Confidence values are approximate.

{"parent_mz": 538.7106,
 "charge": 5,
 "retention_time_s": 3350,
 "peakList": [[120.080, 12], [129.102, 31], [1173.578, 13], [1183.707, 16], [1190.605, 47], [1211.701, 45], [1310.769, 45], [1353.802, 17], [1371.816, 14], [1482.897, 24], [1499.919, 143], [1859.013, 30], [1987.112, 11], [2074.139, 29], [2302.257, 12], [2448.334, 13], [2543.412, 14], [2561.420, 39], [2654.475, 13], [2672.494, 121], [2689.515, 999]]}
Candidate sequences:
* KLFNLSKEDDVRQYVVRKPLNK (prob. 90%)
PTMs: none
Formula: C121H201N35O34
Explained intensity: 83%
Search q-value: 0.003
Protein match: Small ribosomal subunit protein eS6 (RPS6, P62753)
Residues: 143-164
Protein's organism: Homo sapiens
What each peak is: immonium F = 120.08, y1-18 = 129.10, b10-17 = 1173.58, b10 = 1190.61, y12-17 = 1482.90, y12 = 1499.92, y15 = 1859.01, y16 = 1987.11, y17 = 2074.14, y20 = 2448.33, b21 = 2543.41, y21 = 2561.42, prec = 2689.52

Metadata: The sample was obtained from Homo sapiens. Sample details: run type: fraction series; strain: SK-N-MC expressing HLA-A*02:01; material: cells; health: Ewing sarcoma; treatment: untreated; extract: HLA class I peptides (bb7.2 immunoprecipitation); fraction: 2. Enzyme: none (no digestion step). What were the spectra measured on? Orbitrap Fusion.